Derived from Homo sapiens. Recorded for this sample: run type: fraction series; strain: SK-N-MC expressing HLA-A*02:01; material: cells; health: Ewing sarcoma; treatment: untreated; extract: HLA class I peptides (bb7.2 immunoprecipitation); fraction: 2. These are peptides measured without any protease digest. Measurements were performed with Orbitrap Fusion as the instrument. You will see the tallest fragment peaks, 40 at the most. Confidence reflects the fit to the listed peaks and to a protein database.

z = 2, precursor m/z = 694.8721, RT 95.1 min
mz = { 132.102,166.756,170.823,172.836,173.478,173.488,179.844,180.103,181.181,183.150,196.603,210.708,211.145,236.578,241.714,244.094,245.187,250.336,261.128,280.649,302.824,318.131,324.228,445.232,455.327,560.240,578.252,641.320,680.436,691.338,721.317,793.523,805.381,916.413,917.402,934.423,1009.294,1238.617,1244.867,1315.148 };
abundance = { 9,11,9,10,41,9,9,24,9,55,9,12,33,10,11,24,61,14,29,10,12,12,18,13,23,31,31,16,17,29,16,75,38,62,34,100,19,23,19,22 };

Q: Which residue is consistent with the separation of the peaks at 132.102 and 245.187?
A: Taking the difference yields 113.085, in agreement with leucine or isoleucine (L/I), residue mass 113.084.

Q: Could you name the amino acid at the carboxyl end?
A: Leucine or isoleucine (L/I)

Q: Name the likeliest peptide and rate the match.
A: LM[+15.9949]TDTINEPILL, near certain

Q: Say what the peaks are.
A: 934.423 (b_8); 916.413 (b_8-H2O); 245.187 (y_2); 183.150 (internal PI-CO); 805.381 (b_7); 917.402 (b_8-NH3); 211.145 (internal PI); 578.252 (b_5); 560.240 (b_5-H2O); 691.338 (b_6); 261.128 (b_2); 244.094 (internal NE); 455.327 (y_4); 324.228 (internal PIL); 318.131 (internal TDT); 132.102 (y_1)